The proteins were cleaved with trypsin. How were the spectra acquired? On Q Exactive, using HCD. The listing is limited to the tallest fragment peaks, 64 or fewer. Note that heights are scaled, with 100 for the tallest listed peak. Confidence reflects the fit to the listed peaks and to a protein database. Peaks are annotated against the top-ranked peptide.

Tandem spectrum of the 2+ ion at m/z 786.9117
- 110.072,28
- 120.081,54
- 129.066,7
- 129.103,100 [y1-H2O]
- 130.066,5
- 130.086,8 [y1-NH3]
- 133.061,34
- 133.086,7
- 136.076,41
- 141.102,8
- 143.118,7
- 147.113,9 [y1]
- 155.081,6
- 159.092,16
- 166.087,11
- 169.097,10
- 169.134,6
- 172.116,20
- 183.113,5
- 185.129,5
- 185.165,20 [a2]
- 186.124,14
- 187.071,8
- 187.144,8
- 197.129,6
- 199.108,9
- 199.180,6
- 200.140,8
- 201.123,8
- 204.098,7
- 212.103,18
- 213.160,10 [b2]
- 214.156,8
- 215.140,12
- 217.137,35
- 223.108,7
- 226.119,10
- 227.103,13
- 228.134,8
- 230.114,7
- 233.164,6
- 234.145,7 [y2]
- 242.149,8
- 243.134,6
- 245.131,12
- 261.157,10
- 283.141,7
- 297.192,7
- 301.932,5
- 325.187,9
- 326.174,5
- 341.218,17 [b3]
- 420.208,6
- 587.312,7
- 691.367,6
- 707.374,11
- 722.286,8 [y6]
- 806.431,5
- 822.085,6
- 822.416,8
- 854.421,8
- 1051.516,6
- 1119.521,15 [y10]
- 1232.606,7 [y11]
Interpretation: LVQIGLNIEEDDSK, 90%
Error: +2.9 ppm; Bonds covered: 6 of 13; Observed mass: 1571.809 Da